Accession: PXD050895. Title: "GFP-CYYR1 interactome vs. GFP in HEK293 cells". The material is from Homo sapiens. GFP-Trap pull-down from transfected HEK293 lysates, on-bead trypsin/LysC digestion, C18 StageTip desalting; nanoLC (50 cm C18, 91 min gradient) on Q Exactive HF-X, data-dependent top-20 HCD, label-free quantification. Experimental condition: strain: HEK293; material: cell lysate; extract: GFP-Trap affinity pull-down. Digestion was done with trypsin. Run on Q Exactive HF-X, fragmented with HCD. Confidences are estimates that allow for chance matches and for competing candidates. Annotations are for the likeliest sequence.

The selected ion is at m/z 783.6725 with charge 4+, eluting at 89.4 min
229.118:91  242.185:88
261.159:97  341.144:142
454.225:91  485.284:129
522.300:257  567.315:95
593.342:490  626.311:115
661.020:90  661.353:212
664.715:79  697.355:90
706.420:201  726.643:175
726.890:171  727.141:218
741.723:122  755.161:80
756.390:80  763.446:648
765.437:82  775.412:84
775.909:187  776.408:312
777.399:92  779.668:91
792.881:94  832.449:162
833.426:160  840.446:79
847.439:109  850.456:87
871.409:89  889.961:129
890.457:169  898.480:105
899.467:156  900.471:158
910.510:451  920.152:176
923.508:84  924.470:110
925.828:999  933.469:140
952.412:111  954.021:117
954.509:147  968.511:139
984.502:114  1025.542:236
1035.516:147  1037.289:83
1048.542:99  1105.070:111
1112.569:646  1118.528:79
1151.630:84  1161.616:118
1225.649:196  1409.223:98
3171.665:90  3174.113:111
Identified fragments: 522.300 -> y4; 593.342 -> y5; 706.420 -> y6; 763.446 -> y7; 910.510 -> y8; 1025.542 -> y9; 1112.569 -> y10; 1225.649 -> y11; 661.020 -> y17^3; 1048.542 -> y18^2; 1105.070 -> y19^2; 1161.616 -> y20^2; 850.456 -> y22^3; 925.828 -> y24^3; 968.511 -> y25^3; 726.643 -> y25^4; 229.118 -> b2; 697.355 -> b6; 923.508 -> b8; 1151.630 -> b10; 776.408 -> b13^2; 833.426 -> b14^2; 889.961 -> b15^2; 954.021 -> b16^2; 567.315 -> b10-H2O^2; 242.185 -> internal IK; 341.144 -> internal PEN; 454.225 -> internal PENL; 661.353 -> y17^3 iso1; 726.890 -> y25^4 iso1; 727.141 -> y25^4 iso2; 890.457 -> b15^2 iso1
Suggested sequence: DIKPENLLLDERDNLKISDFGLATVFR
Confidence: confident, 99%
Share of listed intensity explained: 67%
Backbone bonds with an ion: 19 of 26
Protein match: Serine/threonine-protein kinase Chk1 (CHEK1, O14757)
Position in protein: 130-156
Measured neutral mass: 3130.661 Da